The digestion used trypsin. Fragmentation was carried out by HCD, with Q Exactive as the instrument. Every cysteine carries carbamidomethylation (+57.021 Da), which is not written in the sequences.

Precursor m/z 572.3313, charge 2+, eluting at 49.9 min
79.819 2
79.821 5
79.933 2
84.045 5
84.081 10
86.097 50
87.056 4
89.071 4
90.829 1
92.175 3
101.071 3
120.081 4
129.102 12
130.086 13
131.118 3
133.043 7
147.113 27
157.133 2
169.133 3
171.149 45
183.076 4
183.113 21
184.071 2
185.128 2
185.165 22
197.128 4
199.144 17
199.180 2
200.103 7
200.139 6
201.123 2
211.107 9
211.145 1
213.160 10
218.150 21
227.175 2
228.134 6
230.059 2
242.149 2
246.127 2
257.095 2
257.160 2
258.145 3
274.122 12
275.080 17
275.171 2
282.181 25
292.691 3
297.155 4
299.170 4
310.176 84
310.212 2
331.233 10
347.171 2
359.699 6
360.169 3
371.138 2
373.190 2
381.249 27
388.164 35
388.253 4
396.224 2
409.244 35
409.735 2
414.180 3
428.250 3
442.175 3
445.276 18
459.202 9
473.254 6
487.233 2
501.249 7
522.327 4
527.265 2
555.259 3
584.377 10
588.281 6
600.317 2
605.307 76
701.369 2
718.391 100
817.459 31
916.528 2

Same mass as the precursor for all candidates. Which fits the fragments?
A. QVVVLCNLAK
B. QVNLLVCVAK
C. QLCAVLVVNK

A

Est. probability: 99%
Fragment annotation: 84.045 [imm Q-NH3], 84.081 [imm K-NH3], 86.097 [imm L/I], 87.056 [imm N], 101.071 [a1], 129.102 [y1-H2O], 130.086 [y1-NH3], 133.043 [imm C(cam)], 147.113 [y1], 157.133 [internal-LA-CO], 171.149 [internal-VV-CO], 185.128 [internal-LA], 185.165 [internal-VL-CO], 199.144 [internal-VV], 200.139 [a2], 201.123 [y2-NH3], 211.107 [b2-NH3], 213.160 [internal-VL], 218.150 [y2], 228.134 [b2], 246.127 [internal-LC-CO], 274.122 [internal-LC], 275.080 [internal-CN], 299.170 [internal-NLA], 310.176 [b3-NH3], 331.233 [y3], 359.699 [y6(2+)], 373.190 [internal-VLC], 388.164 [internal-LCN], 409.244 [b4-NH3], 428.250 [y4-NH3], 445.276 [y4], 459.202 [internal-CNLA], 487.233 [internal-VLCN], 501.249 [internal-LCNL], 522.327 [b5-NH3], 588.281 [y5-NH3], 605.307 [y5], 701.369 [y6-NH3], 718.391 [y6], 817.459 [y7], 916.528 [y8]